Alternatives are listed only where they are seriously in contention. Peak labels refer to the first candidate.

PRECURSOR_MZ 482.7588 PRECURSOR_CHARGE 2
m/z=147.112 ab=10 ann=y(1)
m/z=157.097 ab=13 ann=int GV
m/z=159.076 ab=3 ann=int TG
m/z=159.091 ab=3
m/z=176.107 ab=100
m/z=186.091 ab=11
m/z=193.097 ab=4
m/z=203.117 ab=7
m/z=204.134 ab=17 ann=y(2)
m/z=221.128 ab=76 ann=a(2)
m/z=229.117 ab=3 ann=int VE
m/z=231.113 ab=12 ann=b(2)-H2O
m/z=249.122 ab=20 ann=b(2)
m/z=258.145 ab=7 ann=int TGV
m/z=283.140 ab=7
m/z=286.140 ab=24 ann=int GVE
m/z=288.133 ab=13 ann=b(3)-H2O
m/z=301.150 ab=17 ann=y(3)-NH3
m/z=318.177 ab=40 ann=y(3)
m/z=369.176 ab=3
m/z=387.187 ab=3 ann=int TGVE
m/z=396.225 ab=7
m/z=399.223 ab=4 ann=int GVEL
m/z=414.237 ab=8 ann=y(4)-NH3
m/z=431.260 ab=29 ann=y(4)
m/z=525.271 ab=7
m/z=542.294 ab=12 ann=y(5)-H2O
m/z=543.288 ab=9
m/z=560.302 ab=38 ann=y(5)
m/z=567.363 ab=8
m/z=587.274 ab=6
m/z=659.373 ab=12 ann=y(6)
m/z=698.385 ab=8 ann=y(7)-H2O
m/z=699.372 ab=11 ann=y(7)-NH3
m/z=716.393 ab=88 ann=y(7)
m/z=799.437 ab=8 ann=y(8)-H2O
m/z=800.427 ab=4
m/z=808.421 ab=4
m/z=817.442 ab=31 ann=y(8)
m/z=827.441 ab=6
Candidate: FTGVELNGK, probability 0.99
Intensity explained: 73%
From protein: D-3-phosphoglycerate dehydrogenase (MMALV_01650, M9S9A1)
Location: 133-141

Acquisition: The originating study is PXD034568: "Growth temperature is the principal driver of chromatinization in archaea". The study asks what drives the large variation in nucleoid-associated protein (NAP) abundance across archaea, combining phylogenomics with quantitative proteomics. This deposit holds whole-cell extract proteomes of Methanomassiliicoccus luminyensis, used to measure relative NAP investment as a fraction of total protein. Sample conditions: organism: Methanomassiliicoccus luminyensis; strain: DSM 25720; material: cells; extract: whole cell extract; time: 10 days growth. Proteins were subjected to digestion with trypsin. Run on Q Exactive, fragmented with HCD.